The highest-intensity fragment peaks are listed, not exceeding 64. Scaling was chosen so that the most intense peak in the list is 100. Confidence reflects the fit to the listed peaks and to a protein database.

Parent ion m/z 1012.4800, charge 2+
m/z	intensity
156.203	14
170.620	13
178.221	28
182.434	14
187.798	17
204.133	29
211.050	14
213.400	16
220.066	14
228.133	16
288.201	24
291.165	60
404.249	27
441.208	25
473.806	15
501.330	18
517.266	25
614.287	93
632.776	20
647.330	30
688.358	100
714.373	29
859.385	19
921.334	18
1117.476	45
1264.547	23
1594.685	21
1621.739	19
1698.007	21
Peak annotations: 204.133 [y2 +GK] | 291.165 [y3 +S] | 404.249 [y4 +L] | 647.330 [y6 +NE] | 614.287 [b6] | 859.385 [b9 +GTS] | 1117.476 [b12 +SGN] | 1264.547 [b13 +F] | 632.776 [b13 2+] | 228.133 [int LN]
First choice: GGDLRN[+0.9840]GTSSGNFLNELSGK
Assignment confidence: good, 85%
PTMs: deamidation on N6
Mass error: -7.5 ppm
Backbone bonds with an ion: 8 of 19
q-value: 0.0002
Species: Flavobacterium johnsoniae
Neutral mass: 2022.945 Da
Order not fixed by the main ion series: G1-N6, G7-S9, S10-N12, N15-E16, G19-K20

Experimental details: The sample was prepared from Flavobacterium johnsoniae UW101. Sample details: strain: UW101; material: soluble fraction; extract: SDS-PAGE gel bands, trypsin digest. Peptides were generated by digestion with trypsin. Instrument | Orbitrap Fusion Lumos.